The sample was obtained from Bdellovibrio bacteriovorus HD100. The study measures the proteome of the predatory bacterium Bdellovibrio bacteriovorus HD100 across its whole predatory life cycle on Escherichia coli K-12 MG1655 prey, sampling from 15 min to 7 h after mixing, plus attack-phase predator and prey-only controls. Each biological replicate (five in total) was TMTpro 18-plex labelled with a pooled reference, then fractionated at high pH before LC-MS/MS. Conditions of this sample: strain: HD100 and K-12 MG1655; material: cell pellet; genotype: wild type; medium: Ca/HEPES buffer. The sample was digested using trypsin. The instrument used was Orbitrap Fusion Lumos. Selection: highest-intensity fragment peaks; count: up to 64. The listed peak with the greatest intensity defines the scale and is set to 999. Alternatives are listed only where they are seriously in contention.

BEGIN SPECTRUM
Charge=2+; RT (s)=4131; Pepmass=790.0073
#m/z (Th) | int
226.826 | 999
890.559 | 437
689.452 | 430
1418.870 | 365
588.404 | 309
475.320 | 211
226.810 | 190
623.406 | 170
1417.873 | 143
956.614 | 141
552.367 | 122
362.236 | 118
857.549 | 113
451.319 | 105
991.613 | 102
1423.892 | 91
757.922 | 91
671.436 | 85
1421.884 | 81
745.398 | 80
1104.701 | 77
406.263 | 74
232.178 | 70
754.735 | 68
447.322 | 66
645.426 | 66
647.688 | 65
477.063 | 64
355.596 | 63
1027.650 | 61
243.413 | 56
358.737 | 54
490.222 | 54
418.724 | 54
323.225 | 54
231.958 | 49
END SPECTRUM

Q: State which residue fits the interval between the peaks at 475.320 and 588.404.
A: The residue mass of leucine or isoleucine (L/I) is 113.084, which matches the gap of 113.084.

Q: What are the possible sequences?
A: {"[+304.2071]-GLLTPAVATK[+304.2071]": "secure, 99%"}

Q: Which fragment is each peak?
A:
b1+: 362.236
a2+: 447.322
y1+: 451.319
b2+: 475.320
y2+: 552.367
b3+: 588.404
y3+: 623.406
b4-H2O+: 671.436
b4+: 689.452
b6+: 857.549
y6+: 890.559
b7+: 956.614
y7+: 991.613
b8+: 1027.650
y8+: 1104.701

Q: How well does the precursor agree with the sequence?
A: The calculated value is m/z 790.0074, and the resulting error is -0.1 ppm.

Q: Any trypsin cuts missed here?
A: It has none.

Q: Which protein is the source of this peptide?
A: Uncharacterized protein (Bd0644, Q6MQ41), residues 134 to 143.